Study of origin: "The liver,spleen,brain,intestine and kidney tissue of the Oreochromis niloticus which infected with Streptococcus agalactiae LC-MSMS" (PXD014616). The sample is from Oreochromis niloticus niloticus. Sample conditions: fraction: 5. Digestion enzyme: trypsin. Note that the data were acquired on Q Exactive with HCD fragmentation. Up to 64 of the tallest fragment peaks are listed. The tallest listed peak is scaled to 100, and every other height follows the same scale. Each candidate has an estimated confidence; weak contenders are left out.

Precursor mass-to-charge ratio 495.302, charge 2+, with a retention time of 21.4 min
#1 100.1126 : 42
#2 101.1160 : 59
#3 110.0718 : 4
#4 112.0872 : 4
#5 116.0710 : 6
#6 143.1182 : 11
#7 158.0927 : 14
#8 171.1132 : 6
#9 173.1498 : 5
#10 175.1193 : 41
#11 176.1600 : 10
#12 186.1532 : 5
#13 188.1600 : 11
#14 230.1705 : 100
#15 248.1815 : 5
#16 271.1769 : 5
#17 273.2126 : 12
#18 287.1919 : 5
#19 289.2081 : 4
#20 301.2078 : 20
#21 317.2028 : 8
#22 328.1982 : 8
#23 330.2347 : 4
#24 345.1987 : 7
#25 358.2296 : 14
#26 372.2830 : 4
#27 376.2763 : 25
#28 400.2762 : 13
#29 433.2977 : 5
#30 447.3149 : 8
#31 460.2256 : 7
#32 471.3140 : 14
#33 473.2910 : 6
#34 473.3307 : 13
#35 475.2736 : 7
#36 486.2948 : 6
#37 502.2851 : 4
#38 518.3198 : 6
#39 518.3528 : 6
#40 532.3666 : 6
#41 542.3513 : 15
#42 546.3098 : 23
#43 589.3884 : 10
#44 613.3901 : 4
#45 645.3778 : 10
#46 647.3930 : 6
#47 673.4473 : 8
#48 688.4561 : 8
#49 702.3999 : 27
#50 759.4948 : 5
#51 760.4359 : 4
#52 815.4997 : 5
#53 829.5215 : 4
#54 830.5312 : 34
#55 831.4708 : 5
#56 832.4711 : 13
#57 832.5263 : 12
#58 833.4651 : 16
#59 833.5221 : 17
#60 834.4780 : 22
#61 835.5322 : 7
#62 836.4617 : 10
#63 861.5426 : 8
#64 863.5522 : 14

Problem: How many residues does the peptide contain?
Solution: Peptide length = 8 residues.

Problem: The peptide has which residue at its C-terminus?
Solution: That is arginine (R).

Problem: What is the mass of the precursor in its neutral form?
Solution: M = (m/z − 1.00728) × 2 = 988.589 Da.

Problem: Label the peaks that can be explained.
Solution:
230.1705 → intact tag
175.1193 → y1
702.3999 → b6
546.3098 → b4
158.0927 → y1-NH3
645.3778 → b5
328.1982 → y3-NH3
475.2736 → b3
486.2948 → precursor-H2O 2+
271.1769 → y2-NH3
287.1919 → b1
112.0872 → imm R-NH3

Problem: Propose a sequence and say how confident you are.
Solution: [+229.1629]-GSTAVGIR (prob. 98%)

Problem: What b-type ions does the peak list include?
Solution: b1, b3, b4, b5 and b6.

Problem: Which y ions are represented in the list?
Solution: y1.

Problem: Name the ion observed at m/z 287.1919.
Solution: mz=287.1919; ion=b1; description=the first residue (G), charge 1+